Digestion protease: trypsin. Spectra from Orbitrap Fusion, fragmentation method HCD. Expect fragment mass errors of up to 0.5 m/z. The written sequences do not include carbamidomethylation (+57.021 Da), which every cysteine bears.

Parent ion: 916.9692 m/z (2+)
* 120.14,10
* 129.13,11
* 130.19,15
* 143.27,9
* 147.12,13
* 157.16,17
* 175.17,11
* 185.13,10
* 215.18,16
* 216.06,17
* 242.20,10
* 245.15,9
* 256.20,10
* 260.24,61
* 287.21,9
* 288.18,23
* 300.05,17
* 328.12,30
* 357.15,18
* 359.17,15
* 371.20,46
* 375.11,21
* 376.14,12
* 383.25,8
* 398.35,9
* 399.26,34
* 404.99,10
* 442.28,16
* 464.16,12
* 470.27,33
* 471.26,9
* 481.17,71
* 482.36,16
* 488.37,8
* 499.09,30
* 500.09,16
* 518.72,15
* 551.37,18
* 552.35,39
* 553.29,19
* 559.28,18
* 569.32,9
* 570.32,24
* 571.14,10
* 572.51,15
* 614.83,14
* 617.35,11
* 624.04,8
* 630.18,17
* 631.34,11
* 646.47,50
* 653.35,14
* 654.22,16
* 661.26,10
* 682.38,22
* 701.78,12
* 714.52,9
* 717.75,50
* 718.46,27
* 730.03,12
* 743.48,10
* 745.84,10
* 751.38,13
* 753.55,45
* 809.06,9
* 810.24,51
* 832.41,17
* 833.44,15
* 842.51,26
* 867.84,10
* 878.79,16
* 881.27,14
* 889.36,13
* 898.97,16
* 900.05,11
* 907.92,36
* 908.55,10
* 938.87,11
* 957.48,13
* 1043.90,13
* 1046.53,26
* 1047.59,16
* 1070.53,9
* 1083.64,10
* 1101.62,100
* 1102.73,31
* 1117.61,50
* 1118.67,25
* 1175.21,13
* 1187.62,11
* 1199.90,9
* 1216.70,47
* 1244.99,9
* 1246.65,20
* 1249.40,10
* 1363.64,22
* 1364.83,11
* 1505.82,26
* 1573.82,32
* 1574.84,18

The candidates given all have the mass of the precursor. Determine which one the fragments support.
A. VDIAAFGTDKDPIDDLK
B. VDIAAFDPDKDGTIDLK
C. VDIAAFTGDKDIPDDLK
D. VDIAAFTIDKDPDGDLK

Pick B, VDIAAFDPDKDGTIDLK. Matched fragment ions of the b and y series: 18 for A, 25 for B, 21 for C and 20 for D.

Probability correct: 99%
Assignments: imm(F) 120.14, y(1)-H2O+ 129.13, y(1)+ 147.12, b(2)+ 215.18, y(2)-H2O+ 242.20, y(2)+ 260.24, b(3)+ 328.12, b(4)+ 399.26, a(5)+ 442.28, b(5)+ 470.27, b(5)+ 13C 471.26, y(4)+ 488.37, y(10)++ 551.37, b(6)+ 617.35, y(6)+ 646.47, y(12)++ 682.38, y(13)++ 717.75, y(7)-H2O+ 743.48, y(14)++ 753.55, y(15)++ 810.24, prec-H2O++ 907.92, y(10)-H2O+ 1083.64, y(10)+ 1101.62, y(10)+ 13C 1102.73, b(11)+ 1187.62, y(11)+ 1216.70, y(12)+ 1363.64, y(12)+ 13C 1364.83, y(14)+ 1505.82, b(15)+ 1573.82, b(15)+ 13C 1574.84